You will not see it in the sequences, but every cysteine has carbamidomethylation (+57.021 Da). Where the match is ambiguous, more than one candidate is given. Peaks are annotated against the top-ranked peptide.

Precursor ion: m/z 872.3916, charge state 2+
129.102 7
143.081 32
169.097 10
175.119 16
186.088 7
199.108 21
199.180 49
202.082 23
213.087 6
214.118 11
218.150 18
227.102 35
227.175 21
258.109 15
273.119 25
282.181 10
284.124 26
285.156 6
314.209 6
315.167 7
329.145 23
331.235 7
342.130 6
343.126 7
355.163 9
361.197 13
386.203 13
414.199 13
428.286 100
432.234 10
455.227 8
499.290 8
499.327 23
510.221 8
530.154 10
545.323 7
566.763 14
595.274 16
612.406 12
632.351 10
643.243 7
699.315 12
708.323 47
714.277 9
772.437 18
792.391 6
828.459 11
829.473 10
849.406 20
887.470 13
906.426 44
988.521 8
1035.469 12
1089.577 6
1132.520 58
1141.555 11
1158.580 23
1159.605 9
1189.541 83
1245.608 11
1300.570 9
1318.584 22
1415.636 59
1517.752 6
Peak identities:
175.119	y1 +R
361.197	y2 +W
432.234	y3 +A
545.323	y4 +L
632.351	y5 +S
849.406	y7 +GC
906.426	y8 +G
1035.469	y9 +E
1132.520	y10 +P
566.763	y10++
1189.541	y11 +G
595.274	y11++
1318.584	y12 +E
1415.636	y13 +P
708.323	y13++
143.081	b2 +AA
214.118	b3 +A
329.145	b4 +D
1300.570	y12-H2O
699.315	y13-H2O++
199.108	PE-CO internal
213.087	DP internal
227.102	PE internal
258.109	AAD internal
284.124	ADP internal
342.130	DPE internal
355.163	AADP internal
510.221	PEGPE internal
Best candidate: AAADPEGPEGGCSLAWR
Confidence in the match: 99%
Mods: only the fixed ones; Calculated monoisotopic mass: 1742.7682 Da; Precursor error: +0.2 ppm; Matched intensity: 54%; Organism: Homo sapiens

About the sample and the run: Biological source: Homo sapiens. Experimental condition: clinical group: histologically normal; time: adult; material: monocytes; extract: basic reversed-phase peptide fractionation; method: basic reversed-phase fractionation, LTQ Orbitrap Elite; fraction: 23. Fragmentation used: HCD.